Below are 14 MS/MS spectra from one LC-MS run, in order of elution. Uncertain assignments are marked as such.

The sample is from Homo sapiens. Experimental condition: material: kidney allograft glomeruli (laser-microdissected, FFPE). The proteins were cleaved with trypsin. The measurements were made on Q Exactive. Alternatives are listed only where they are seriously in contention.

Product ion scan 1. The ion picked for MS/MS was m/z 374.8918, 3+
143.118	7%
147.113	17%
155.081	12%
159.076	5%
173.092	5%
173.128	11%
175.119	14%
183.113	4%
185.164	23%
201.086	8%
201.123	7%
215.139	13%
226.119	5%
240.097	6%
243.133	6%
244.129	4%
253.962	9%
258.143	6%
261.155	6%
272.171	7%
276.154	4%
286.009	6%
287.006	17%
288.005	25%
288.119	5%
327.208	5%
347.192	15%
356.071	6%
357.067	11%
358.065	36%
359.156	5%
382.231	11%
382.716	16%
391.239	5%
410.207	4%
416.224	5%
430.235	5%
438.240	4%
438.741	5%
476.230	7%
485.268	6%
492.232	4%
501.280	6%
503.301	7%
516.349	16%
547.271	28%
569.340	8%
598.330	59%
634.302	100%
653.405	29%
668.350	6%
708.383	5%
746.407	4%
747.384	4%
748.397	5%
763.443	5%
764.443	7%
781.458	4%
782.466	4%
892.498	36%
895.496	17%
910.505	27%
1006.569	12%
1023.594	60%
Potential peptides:
1. VLEQHK(me)LNK (confidence 0.90)
Elemental formula: C50H87N15O14
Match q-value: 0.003
Stretches of unproven order: K6-L7
Ion assignments:
147.11: y1
185.16: a2
244.13: y2-NH3
261.16: y2
327.21: y5++
391.24: y6++
516.35: y4
653.41: y5
764.44: y6-NH3
892.50: y7-H2O
910.51: y7
1006.57: y8-NH3
1023.59: y8

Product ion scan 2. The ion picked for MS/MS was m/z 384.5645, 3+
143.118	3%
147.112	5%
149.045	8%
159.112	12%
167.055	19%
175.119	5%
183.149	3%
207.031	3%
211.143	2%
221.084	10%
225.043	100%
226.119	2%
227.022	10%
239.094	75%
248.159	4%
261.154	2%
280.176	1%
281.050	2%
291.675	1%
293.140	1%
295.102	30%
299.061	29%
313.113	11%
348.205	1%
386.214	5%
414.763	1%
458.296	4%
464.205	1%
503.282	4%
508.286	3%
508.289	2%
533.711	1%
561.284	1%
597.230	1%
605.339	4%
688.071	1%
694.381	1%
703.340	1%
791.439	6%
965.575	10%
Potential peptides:
1. SVHK(me)VEPITK (confidence 0.30)
2. SVHKVE(me)PITK (confidence 0.05)
Too few site-determining ions to place the modification firmly.
Ion assignments (first sequence):
147.11: y1
159.11: a2
248.16: y2
414.76: y7++
458.30: y4
694.38: b6
791.44: b7
965.58: y8

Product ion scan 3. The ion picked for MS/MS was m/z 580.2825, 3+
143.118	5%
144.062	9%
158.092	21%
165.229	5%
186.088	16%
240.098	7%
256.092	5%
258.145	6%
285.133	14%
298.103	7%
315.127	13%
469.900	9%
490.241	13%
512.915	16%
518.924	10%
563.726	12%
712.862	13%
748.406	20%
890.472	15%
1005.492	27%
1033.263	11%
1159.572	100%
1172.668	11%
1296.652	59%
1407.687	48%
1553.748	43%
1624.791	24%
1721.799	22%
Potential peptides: no reliable match

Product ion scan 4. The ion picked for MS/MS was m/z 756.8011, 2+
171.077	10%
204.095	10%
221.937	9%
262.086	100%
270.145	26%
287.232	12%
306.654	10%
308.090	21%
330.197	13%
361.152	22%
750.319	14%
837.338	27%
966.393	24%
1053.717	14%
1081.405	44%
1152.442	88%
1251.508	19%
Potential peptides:
1. TC(cam)VADESAE(me)NC(cam)DK (confidence 0.40)
2. TC(cam)VADESAENC(cam)D(me)K (confidence 0.30)
3. TC(cam)VADESAENC(cam)DK(me) (confidence 0.15)
Too few site-determining ions to place the modification firmly.
Ion assignments (first sequence):
262.09: b2
361.15: b3
837.34: y7
1081.41: y9
1152.44: y10
1251.51: y11

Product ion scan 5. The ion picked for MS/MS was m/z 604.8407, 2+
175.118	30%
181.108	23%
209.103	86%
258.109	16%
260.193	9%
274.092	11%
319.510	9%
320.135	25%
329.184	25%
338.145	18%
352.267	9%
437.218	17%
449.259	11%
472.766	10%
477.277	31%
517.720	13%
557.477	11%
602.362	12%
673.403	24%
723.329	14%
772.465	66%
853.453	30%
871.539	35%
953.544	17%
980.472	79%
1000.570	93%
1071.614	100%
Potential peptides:
1. HAEVVASIK(fo)AR (confidence 0.80)
2. HAEVVAS(fo)IKAR (confidence 0.05)
Too few site-determining ions to place the modification firmly.
Ion assignments (first sequence):
175.12: y1
181.11: a2
209.10: b2
320.14: b3-H2O
338.15: b3
437.22: b4
602.36: y5
673.40: y6
772.47: y7
871.54: y8
1000.57: y9
1071.61: y10

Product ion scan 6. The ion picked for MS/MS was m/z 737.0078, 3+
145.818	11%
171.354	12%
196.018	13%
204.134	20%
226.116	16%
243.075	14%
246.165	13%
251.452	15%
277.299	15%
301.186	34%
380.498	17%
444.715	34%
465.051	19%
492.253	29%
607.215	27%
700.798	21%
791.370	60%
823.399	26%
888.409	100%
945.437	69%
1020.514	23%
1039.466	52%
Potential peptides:
1. RGPP(ox)GAP(ox)GEMGPQGPP(ox)GEP(ox)GFR (confidence 0.25)
Ion assignments:
226.12: PQ internal
444.72: y8++
492.25: y4
791.37: y7
888.41: y8
945.44: y9
1039.47: b11

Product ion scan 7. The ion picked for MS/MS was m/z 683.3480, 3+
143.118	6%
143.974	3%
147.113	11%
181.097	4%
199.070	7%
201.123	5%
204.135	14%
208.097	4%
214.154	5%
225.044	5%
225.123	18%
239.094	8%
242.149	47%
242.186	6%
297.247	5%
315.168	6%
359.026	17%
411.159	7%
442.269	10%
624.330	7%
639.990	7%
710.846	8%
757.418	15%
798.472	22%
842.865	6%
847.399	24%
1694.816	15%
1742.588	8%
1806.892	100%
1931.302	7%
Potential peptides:
1. LQIASDENYK(me)DPTNLQGK (confidence 0.25)
2. LQIASDE(me)NYKDPTNLQGK (confidence 0.05)
Too few site-determining ions to place the modification firmly.
Ion assignments (first sequence):
147.11: y1
204.14: y2
214.15: a2
225.12: b2-NH3
242.15: b2
315.17: y3-NH3
710.85: y12++
757.42: y7
847.40: y15++
1806.89: y16

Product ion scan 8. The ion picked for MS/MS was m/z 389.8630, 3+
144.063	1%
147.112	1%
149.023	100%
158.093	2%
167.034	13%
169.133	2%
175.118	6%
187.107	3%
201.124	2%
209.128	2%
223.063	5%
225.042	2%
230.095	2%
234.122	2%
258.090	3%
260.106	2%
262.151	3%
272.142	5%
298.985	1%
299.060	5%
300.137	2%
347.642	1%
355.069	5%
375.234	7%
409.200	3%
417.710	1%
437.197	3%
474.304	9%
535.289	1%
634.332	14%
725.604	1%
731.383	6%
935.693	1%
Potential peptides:
1. (+26)-C(cam)LHPC(cam)VISR (confidence 0.85)
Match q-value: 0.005
Stretches of unproven order: C1-L2
Ion assignments:
158.09: y1-NH3
175.12: y1
262.15: y2
272.14: a2
300.14: b2
347.64: b5++
375.23: y3
409.20: a3
437.20: b3
474.30: y4
634.33: y5
731.38: y6

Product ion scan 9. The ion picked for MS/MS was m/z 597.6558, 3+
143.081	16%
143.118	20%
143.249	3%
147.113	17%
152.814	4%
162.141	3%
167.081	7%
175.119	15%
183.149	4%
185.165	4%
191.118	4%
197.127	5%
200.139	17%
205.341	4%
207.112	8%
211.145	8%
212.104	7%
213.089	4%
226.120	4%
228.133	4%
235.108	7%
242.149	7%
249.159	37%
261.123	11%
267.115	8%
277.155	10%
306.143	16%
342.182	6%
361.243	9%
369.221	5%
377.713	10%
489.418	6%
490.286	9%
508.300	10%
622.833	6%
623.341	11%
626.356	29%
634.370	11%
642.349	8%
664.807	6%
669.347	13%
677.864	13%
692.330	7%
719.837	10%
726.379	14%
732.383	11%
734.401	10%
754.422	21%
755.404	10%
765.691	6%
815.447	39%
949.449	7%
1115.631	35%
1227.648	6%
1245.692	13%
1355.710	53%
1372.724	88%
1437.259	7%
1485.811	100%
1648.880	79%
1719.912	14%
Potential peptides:
1. AAYLQETGK(me)PLDETLK (confidence 0.85)
Elemental formula: C80H131N19O27
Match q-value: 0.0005
Stretches of unproven order: T7-K9, P10-D12, T14-L15
Ion assignments:
143.08: b2
147.11: y1
183.15: PL-CO internal
200.14: GK(me) internal
207.11: AY-CO internal
211.15: PL internal
235.11: AY internal
242.15: LQ internal
249.16: YL-CO internal
277.16: YL internal
306.14: b3
361.24: y3
490.29: y4
622.83: y11++
669.35: PLDETL internal
677.86: y12-H2O++
734.40: y13-H2O++
815.45: y7
1115.63: y10
1227.65: y11-NH3
1355.71: y12-NH3
1372.72: y12
1485.81: y13
1648.88: y14
1719.91: y15

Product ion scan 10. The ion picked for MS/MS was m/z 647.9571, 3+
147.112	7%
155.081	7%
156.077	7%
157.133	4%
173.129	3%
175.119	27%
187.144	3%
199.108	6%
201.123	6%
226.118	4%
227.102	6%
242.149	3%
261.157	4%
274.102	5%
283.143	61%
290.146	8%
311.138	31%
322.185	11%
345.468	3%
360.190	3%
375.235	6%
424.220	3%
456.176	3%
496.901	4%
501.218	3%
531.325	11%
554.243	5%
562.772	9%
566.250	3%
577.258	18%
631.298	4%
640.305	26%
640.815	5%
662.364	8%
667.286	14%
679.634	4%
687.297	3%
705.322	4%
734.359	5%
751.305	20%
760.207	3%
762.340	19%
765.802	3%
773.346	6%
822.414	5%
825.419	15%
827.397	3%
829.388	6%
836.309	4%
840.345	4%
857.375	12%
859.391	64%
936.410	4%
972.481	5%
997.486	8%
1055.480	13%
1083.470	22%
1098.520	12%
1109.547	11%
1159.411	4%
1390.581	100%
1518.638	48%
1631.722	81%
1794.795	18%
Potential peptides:
1. FYLQGPEPEPGQGTEDR + a sodium ion in place of a proton (+21.982 Da) (site open) (confidence 0.90)
Ion assignments:
155.08: GP internal
175.12: y1
199.11: PE-CO internal
227.10: PE internal
242.15: LQ internal
283.14: a2
290.15: y2
311.14: b2
424.22: b3
554.24: y10++
577.26: y5
667.29: y12++
687.30: y6-H2O
705.32: y6
751.31: y14-NH3++
762.34: y7
859.39: y8
1055.48: a9
1083.47: b9
1390.58: y13
1518.64: y14
1631.72: y15
1794.80: y16

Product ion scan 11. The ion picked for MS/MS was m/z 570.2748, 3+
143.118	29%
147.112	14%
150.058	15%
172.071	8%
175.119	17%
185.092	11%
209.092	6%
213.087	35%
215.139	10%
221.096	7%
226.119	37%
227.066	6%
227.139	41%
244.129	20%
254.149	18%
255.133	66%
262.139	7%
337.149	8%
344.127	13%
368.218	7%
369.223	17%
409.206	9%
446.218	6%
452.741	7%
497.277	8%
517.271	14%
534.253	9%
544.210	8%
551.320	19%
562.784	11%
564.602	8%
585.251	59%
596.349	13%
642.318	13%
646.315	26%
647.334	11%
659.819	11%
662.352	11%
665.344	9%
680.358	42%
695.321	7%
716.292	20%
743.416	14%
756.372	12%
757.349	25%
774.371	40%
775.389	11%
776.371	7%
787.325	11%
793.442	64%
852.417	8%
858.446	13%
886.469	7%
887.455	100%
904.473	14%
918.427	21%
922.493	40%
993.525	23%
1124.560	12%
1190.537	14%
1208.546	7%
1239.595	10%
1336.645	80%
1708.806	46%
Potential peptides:
1. EDKPPLAPSGGTEGPEQ (confidence 0.30)
Ion assignments:
227.07: b2-H2O
446.22: y14+++
564.60: prec-NH3+++
659.82: b14-H2O++
662.35: b6-H2O
680.36: b6
1239.60: y13
1336.65: b14
1708.81: prec

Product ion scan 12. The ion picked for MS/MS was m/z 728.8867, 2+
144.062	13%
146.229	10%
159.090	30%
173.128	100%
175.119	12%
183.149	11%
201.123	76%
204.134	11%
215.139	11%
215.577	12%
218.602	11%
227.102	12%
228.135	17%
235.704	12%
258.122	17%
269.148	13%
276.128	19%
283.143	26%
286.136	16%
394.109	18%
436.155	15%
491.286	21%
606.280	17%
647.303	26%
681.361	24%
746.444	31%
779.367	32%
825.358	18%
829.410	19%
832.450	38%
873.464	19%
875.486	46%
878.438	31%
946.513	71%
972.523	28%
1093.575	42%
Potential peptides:
1. TVYFAEK(fo)VSSLGK (confidence 0.90)
Elemental formula: C67H105N15O21
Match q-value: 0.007
Stretches of unproven order: T1-V2, K7-V8, S9-L11, G12-K13
Ion assignments:
173.13: a2
201.12: b2
204.13: y2
491.29: y5
746.44: y7
875.49: y8
946.51: y9
1093.58: y10

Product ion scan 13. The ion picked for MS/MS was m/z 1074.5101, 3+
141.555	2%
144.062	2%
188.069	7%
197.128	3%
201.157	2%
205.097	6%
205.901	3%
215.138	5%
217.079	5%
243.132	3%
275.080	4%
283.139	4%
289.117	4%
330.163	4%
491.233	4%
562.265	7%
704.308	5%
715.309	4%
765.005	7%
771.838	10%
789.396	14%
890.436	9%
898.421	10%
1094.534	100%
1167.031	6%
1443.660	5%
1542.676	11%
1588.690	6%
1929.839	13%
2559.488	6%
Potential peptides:
1. IESSSSHVAEGETLDLNC(cam)VVPGQAHAQVTW (confidence 0.60)
Ion assignments:
197.13: VP internal
205.10: y1
215.14: a2
217.08: ES internal
243.13: b2
275.08: NC(cam) internal
283.14: PGQ internal
330.16: b3
491.23: PGQAH internal
771.84: b15++
898.42: b9
1094.53: y10
1542.68: b15
1929.84: b18

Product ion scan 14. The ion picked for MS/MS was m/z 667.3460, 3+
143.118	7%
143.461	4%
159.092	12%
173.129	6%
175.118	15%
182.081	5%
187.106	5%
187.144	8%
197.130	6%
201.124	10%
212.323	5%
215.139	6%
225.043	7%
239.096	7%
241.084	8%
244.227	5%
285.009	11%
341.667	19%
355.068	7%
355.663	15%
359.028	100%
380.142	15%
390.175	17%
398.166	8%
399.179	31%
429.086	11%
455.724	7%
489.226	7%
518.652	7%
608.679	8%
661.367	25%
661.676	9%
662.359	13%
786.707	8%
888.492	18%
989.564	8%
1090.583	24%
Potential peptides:
1. NNK(me)DSHSLTTNIMEILR (confidence 0.30)
2. NNKD(me)SHSLTTNIMEILR (confidence 0.05)
Too few site-determining ions to place the modification firmly.
Ion assignments (first sequence):
175.12: y1
355.66: b6++
390.18: b7-H2O++
399.18: b7++
455.72: b8++
661.37: y5
888.49: y7
1090.58: y9